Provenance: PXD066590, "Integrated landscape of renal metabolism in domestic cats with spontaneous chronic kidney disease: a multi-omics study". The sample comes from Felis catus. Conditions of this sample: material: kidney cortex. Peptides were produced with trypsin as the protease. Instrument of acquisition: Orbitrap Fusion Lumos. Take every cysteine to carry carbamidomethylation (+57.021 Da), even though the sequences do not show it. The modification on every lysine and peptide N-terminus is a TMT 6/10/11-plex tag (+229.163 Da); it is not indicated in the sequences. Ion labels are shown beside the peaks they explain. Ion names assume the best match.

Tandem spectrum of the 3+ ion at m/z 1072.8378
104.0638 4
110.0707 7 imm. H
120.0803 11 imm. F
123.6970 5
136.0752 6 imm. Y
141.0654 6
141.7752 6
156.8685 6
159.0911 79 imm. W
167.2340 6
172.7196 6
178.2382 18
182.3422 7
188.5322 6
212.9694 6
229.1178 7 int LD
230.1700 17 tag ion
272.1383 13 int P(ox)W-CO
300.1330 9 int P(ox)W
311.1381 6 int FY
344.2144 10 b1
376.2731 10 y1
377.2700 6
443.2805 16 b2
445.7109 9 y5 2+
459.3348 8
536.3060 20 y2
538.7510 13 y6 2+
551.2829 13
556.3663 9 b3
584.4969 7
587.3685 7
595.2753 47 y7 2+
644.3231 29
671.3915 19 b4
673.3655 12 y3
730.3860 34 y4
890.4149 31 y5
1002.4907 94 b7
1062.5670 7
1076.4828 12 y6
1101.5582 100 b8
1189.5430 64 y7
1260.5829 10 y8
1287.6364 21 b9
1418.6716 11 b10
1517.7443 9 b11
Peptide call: NVLDSEDVWMVEFYAP(ox)WCGHCK
How sure: 0.65
Runners-up: NVLDSEDVWMVEFYAPW(ox)CGHCK (confidence 0.35)
Observed mass: 3215.492 Da